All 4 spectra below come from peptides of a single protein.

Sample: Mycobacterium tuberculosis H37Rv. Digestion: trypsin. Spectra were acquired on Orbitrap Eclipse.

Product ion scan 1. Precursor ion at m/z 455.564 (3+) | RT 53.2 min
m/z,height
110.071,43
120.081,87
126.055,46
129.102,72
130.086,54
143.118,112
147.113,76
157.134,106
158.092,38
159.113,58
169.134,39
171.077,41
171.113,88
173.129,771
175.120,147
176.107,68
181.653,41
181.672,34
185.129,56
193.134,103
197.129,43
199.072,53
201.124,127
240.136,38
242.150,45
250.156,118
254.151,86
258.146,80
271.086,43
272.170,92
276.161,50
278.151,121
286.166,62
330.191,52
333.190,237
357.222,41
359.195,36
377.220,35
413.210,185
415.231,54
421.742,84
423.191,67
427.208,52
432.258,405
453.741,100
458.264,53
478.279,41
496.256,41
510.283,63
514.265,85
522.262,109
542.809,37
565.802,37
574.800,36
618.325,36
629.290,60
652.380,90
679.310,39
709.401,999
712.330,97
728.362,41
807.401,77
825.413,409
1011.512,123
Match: ESEIRDIVM(ox)EK - near certain, 99%
Marked peaks:
129.102,y1-H2O
130.086,y1-NH3
147.113,y1
199.072,b2-H2O
258.146,y2-H2O
276.161,y2
359.195,y3-CH4SO
413.210,b7-H2O^2
421.742,y7-CH4SO^2
423.191,y3
453.741,y7^2
458.264,y4-CH4SO
510.283,y8^2
522.262,y4
542.809,y9-CH4SO^2
565.802,y9-H2O^2
574.800,y9^2
618.325,y10^2
712.330,b6-H2O
825.413,b7-H2O
Looks chimeric with: VAAISVPVDHTEK (3+, m/z 455.92): b2 171.113, b3 242.150, y4 514.265, y5 629.290, y6 728.362, y9 1011.512

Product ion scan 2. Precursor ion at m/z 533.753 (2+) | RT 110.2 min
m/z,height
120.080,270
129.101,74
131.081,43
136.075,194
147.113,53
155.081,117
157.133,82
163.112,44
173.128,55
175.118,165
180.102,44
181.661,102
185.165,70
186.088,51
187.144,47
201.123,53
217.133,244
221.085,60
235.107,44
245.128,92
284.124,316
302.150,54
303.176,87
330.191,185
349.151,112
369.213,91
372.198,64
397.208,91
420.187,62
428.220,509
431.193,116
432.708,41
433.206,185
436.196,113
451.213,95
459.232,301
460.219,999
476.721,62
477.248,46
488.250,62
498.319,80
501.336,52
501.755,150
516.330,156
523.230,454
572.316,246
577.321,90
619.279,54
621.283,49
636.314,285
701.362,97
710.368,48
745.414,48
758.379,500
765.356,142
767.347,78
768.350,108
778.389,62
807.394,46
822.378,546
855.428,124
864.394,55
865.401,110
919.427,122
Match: FPGEISGGM(ox)R - near certain, 99%
Marked peaks:
120.080,F immonium
155.081,int(PG)
173.128,int(IS-CO)
175.118,y1
201.123,int(IS)
217.133,a2
245.128,b2
284.124,int(PGE)
302.150,b3
372.198,y4-CH4SO
397.208,int(PGEI)
428.220,y9-CH4SO^2
431.193,b4
436.196,y4
451.213,y9-H2O^2
459.232,y5-CH4SO
460.219,y9^2
501.755,parent-CH4SO^2
523.230,y5
572.316,y6-CH4SO
636.314,y6
701.362,y7-CH4SO
758.379,y8-CH4SO
765.356,y7
822.378,y8
855.428,y9-CH4SO
919.427,y9

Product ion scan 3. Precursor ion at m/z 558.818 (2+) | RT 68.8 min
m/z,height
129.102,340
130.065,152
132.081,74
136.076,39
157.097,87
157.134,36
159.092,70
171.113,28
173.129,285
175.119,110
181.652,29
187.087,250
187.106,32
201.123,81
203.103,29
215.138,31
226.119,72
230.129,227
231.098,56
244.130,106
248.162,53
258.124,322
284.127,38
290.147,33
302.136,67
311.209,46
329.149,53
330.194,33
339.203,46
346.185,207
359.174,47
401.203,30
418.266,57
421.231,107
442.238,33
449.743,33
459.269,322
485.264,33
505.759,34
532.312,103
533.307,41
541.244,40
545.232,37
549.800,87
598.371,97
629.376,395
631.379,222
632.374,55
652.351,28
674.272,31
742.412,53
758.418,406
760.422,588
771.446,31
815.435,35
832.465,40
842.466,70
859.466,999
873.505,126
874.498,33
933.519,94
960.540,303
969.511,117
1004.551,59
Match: GVSIEVNGLTK - near certain, 99%
Marked peaks:
129.102,a2
157.097,b2
226.119,b3-H2O
244.130,b3
248.162,y2
339.203,b4-H2O
418.266,y4
532.312,y5
631.379,y6
742.412,y7-H2O
760.422,y7
873.505,y8
960.540,y9
Looks chimeric with: AWTEAVIGNR (2+, m/z 558.79): y1 175.119, b2 258.124, y3 346.185, b3 359.174, y4 459.269, y6 629.376, y7 758.418, y8 859.466

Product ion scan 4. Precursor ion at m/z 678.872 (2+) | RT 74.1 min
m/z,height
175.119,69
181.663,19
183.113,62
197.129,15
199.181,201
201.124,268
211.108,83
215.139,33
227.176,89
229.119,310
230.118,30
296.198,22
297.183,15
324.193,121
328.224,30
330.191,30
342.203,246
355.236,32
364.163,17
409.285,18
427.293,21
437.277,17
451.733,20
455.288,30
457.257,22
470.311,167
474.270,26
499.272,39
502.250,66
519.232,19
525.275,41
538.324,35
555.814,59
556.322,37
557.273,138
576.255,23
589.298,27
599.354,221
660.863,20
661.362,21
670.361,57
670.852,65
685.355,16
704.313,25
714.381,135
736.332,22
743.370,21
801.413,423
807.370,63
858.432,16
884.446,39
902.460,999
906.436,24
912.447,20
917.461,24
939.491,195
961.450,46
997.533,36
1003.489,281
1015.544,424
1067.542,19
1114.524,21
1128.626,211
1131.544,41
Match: EVLLTSDEPVVR - near certain, 99%
Marked peaks:
175.119,y1
197.129,int(PV)
201.124,a2
211.108,b2-H2O
215.139,int(LT)
229.119,b2
296.198,int(PVV)
324.193,b3-H2O
328.224,int(LLT)
342.203,b3
427.293,a4
437.277,b4-H2O
451.733,y8^2
455.288,b4
470.311,y4
499.272,y9-H2O^2
538.324,b5-H2O
555.814,y10-H2O^2
599.354,y5
670.361,parent-NH3^2
714.381,y6
801.413,y7
884.446,y8-H2O
902.460,y8
997.533,y9-H2O
1015.544,y9
1128.626,y10
Looks chimeric with: LIQPVAM(ox)DEGLR (2+, m/z 679.36): b2 227.176, b3 355.236, y4 474.270, y5 589.298, y6 736.332, y7 807.370, y8 906.436, y9 1003.489, y10 1131.544

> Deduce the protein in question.
Probable ribonucleotide transport ATP-binding protein mkl (mkl, P9WQL5).

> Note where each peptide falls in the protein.
GVSIEVNGLTK (25-35), ESEIRDIVMEK (137-147), FPGEISGGMR (160-169), EVLLTSDEPVVR (249-260).

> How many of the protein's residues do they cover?
44 of 359 residues; coverage 12%.